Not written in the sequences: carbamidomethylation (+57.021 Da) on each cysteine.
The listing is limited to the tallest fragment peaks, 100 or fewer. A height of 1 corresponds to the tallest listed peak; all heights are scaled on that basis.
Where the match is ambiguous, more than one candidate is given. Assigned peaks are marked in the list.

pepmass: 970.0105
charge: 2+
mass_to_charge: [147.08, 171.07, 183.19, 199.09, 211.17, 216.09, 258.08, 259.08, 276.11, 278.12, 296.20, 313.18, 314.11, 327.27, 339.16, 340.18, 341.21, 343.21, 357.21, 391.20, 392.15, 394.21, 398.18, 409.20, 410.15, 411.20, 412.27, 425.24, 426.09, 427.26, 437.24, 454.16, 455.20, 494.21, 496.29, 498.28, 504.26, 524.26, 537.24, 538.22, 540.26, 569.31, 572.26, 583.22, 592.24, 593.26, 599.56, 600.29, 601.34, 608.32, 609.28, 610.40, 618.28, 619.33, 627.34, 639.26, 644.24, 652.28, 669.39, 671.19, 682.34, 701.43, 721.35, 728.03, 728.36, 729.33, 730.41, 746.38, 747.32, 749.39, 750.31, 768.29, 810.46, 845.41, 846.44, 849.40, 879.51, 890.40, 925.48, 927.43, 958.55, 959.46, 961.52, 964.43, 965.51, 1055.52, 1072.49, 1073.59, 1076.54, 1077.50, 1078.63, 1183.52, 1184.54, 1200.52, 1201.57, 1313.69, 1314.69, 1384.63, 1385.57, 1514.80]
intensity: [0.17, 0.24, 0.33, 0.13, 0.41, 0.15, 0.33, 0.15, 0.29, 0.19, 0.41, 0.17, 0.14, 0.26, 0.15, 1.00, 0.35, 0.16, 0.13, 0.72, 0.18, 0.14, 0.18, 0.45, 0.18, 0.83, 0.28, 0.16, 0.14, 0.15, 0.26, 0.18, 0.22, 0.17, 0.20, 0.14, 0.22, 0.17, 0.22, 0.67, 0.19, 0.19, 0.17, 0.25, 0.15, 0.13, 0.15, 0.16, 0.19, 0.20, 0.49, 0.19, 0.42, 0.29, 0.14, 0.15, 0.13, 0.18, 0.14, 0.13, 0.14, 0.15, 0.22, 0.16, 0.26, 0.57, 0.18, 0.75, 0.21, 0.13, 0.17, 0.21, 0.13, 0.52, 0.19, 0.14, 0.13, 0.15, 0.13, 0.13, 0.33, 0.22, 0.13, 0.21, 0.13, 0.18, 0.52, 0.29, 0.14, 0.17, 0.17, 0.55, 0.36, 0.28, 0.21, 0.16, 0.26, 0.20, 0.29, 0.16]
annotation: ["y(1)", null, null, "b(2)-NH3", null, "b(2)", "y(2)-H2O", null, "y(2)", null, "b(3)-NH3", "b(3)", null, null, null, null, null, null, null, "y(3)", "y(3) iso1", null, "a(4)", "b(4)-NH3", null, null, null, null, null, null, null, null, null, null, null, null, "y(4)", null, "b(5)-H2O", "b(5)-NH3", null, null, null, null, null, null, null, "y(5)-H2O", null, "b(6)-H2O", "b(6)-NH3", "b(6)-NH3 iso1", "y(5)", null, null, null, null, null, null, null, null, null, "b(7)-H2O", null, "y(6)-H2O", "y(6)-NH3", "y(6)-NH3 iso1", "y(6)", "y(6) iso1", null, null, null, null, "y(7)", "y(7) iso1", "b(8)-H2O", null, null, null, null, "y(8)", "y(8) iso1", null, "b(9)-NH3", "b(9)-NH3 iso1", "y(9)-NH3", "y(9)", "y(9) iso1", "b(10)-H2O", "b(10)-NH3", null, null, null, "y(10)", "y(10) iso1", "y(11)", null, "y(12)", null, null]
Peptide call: QSPLEALQNLVQNLDEK
Confidence: very strong, 99%
Modified residues: none
Elemental formula: C83H139N23O30
Calculated mass: 1938.0058 Da
Share of listed intensity explained: 48%
Source protein: FIST C-domain domain-containing protein (Tery_3390, Q10Z33)
Position in protein: 244-260
Organism: Trichodesmium erythraeum
Order not fixed by the main ion series: Q1-S2, L4-E5

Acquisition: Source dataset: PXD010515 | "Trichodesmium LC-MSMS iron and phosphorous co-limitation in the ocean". The sample originates from Trichodesmium erythraeum IMS101. Peptides were produced with trypsin as the protease. Data were collected on Orbitrap Fusion. Fragment tolerance: 0.5 m/z.